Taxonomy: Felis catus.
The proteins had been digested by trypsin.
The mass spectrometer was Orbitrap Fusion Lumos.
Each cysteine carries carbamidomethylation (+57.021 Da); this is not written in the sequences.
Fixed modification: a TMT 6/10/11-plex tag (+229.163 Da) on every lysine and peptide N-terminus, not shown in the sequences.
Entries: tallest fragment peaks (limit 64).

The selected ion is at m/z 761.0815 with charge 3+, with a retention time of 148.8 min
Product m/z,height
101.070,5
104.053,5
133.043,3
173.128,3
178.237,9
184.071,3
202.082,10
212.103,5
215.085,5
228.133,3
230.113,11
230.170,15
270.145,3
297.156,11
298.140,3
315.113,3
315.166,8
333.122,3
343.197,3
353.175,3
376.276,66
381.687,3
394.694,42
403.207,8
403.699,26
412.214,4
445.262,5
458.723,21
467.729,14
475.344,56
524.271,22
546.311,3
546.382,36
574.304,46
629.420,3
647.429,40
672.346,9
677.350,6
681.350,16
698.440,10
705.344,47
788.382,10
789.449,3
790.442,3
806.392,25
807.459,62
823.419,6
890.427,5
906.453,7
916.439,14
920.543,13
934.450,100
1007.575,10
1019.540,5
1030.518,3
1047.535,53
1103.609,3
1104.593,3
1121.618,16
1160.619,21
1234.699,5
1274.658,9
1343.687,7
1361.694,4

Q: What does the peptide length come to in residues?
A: Residue count: 17.

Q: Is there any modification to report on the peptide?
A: Negative.

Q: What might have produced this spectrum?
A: GTGEMTQLLNSLCTAVK
Est. probability: 99%
Competing matches: n/a

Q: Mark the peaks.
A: 101.070 -> imm Q | 104.053 -> imm M | 133.043 -> imm C(cam) | 184.071 -> int NS-H2O | 202.082 -> int NS | 212.103 -> int TQ-H2O | 228.133 -> int LN | 230.113 -> int TQ | 230.170 -> whole tag | 297.156 -> int LNS-H2O | 315.113 -> int CTA-H2O | 315.166 -> int LNS | 333.122 -> int CTA | 343.197 -> int TQL | 376.276 -> y1 | 445.262 -> b3 | 475.344 -> y2 | 546.311 -> a4 | 546.382 -> y3 | 574.304 -> b4 | 629.420 -> y4-H2O | 647.429 -> y4 | 677.350 -> a5 | 705.344 -> b5 | 788.382 -> b6-H2O | 789.449 -> y5-H2O | 806.392 -> b6 | 807.459 -> y5 | 906.453 -> a7 | 916.439 -> b7-H2O | 920.543 -> y6 | 934.450 -> b7 | 1007.575 -> y7 | 1019.540 -> a8 | 1047.535 -> b8 | 1103.609 -> y8-H2O | 1104.593 -> y8-NH3 | 1121.618 -> y8 | 1160.619 -> b9 | 1234.699 -> y9 | 1274.658 -> b10 | 1343.687 -> b11-H2O | 1361.694 -> b11

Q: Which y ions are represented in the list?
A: y1, y2, y3, y4, y5, y6, y7, y8 and y9.

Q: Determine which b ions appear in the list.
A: b3, b4, b5, b6, b7, b8, b9, b10 and b11.

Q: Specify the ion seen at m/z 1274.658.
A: The peak at m/z 1274.658 comes from b10, that is, the first 10 residues (GTGEMTQLLN), charge 1+.

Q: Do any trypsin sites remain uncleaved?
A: Missed sites: 0.